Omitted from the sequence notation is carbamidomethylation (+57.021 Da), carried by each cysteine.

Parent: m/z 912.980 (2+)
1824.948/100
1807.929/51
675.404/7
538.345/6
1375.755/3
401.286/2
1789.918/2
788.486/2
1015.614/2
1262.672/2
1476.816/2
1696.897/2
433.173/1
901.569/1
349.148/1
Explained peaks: b3 (349.15); y3 (401.29); b4-NH3 (433.17); y4 (538.35); y5 (675.40); y6 (788.49); y7 (901.57); y8 (1015.61); y10 (1262.67); y11 (1375.76); y12 (1476.82); y14 (1696.90); precursor (1824.95)
Interpretation: QGYTLSCNLLHHLLR
Probability correct: 0.99
Bonds covered: 10 of 14
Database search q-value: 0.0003
Protein match: Proteasome activator complex subunit 4 (Psme4, Q5SSW2)
Protein positions: 712-726
Measured neutral mass: 1823.945 Da

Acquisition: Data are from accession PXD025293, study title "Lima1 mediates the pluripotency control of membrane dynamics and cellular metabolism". Sample origin: Mus musculus. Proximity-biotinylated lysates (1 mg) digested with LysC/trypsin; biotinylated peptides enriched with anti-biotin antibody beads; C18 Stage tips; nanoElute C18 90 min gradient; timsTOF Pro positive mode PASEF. Recorded for this sample: treatment: proximity-dependent biotinylation of Lima1 interactors; extract: anti-biotin antibody enrichment of biotinylated peptides. Digestion protease: trypsin. For these measurements the instrument was timsTOF Pro. Fragment peaks have been charge-reduced to 1+ wherever their charge could be determined.